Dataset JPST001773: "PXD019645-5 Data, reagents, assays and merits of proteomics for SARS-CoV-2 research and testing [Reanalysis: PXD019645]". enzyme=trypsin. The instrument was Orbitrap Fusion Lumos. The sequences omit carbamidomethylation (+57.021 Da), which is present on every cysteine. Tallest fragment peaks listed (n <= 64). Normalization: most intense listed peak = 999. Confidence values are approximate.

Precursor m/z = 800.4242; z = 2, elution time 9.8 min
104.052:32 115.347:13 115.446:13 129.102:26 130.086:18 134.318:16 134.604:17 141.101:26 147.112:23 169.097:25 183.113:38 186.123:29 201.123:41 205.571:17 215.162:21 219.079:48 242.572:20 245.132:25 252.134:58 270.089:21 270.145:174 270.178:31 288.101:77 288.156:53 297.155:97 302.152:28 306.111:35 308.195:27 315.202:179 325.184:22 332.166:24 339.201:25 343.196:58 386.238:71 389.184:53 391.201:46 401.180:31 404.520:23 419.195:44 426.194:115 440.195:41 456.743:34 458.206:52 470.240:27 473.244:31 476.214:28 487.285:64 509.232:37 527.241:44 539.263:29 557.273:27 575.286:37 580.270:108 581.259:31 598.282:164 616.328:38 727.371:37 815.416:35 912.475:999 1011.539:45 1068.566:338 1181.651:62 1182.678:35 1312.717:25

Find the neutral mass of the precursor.
1598.834 Da [(m/z − 1.00728) × 2].

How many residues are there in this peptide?
Peptide length = 16 residues.

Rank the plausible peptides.
LSSMLGVPAQETAPAK, confident, 99%

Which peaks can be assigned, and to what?
imm(M) = 104.052 | y1-H2O = 129.102 | y1-NH3 = 130.086 | int(PA-CO) = 141.101 | y1 = 147.112 | int(PA) = 169.097 | b2-H2O = 183.113 | b2 = 201.123 | int(SM) = 219.079 | int(ML) = 245.132 | b3-H2O = 270.145 | int(LGV) = 270.178 | int(SSM-H2O) = 288.101 | b3 = 288.156 | int(PAQ) = 297.155 | int(MLG) = 302.152 | int(SSM) = 306.111 | y3 = 315.202 | int(GVPA) = 325.184 | int(SML) = 332.166 | y4 = 386.238 | int(SMLG) = 389.184 | a4 = 391.201 | b4-H2O = 401.180 | b4 = 419.195 | int(PAQE) = 426.194 | y9²⁺ = 456.743 | y5 = 487.285 | int(PAQET) = 527.241 | int(PAQETA) = 598.282 | y6 = 616.328 | y8 = 815.416 | y9 = 912.475 | y10 = 1011.539 | y11 = 1068.566 | y12 = 1181.651